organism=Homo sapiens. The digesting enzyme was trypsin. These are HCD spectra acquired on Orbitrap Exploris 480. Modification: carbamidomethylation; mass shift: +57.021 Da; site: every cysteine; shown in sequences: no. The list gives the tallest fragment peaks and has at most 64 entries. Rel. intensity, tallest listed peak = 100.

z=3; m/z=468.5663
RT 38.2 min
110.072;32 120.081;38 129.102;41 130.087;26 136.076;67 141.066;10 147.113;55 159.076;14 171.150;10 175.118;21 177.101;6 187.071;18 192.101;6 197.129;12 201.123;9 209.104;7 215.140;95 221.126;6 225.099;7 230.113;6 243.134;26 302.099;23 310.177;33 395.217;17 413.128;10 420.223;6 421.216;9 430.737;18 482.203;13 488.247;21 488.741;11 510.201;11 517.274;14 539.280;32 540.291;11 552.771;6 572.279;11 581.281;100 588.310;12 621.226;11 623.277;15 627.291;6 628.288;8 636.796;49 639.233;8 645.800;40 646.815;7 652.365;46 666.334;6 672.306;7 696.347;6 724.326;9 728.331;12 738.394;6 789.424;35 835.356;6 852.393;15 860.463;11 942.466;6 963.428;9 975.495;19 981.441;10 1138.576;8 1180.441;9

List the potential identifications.
LEGEDAHLTQYK
Conf.: 0.99

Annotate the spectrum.
147.113 y1
310.177 y2
539.280 y4
652.365 y5
789.424 y6
395.217 y6^2
860.463 y7
430.737 y7^2
975.495 y8
488.247 y8^2
552.771 y9^2
581.281 y10^2
645.800 y11^2
243.134 b2
129.102 y1-H2O
130.087 y1-NH3
420.223 y3-H2O
421.216 y3-NH3
572.279 y10-H2O^2
636.796 y11-H2O^2
215.140 a2
159.076 int(EG-CO)
187.071 int(EG)
209.104 int(AH)
230.113 int(TQ)
302.099 int(GED)
110.072 imm H
136.076 imm Y